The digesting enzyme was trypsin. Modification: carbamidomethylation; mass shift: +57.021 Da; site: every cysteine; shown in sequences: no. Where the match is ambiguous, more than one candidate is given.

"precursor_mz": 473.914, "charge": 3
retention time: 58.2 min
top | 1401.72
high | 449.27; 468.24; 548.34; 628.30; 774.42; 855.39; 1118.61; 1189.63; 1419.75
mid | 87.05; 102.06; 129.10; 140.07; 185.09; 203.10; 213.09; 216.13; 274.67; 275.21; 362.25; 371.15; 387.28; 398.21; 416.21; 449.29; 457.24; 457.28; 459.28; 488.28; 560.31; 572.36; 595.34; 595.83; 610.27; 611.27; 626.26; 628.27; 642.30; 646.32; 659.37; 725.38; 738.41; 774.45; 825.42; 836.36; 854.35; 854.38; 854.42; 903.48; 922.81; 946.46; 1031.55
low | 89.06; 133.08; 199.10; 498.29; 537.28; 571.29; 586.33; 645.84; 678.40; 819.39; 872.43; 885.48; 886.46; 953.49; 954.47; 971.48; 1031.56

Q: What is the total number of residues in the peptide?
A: Residue count: 13.

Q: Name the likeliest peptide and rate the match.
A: ETASKEPEVSSKK
How sure: near certain, 99%
Close rivals: none

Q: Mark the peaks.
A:
449.27 → y(4)
628.30 → b(6)-H2O
548.34 → y(5)
1189.63 → y(11)
468.24 → precursor-NH3³⁺
1118.61 → y(10)
855.39 → b(8)-NH3
129.10 → y(1)-H2O
774.45 → y(7)
659.37 → y(6)-H2O
903.48 → y(8)
203.10 → a(2)
275.21 → y(2)
362.25 → y(3)
213.09 → b(2)-H2O
274.67 → y(5)²⁺
854.38 → b(8)-H2O
416.21 → internal-ASKE
646.32 → b(6)
371.15 → b(4)-H2O
645.84 → y(12)²⁺
885.48 → y(8)-H2O
886.46 → y(8)-NH3
971.48 → b(9)
1031.56 → y(9)

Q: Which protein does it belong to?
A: Uncharacterized protein (BIZ48_00055, A0A1Q9JAT4, Helicobacter pylori), residues 238 to 250.

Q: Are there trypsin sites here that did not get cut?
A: 2 found, after K5 and K12.

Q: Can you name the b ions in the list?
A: b6 and b9.

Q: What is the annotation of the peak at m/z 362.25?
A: Identity of m/z 362.25: y(3) - the last 3 residues (SKK), charge 1+.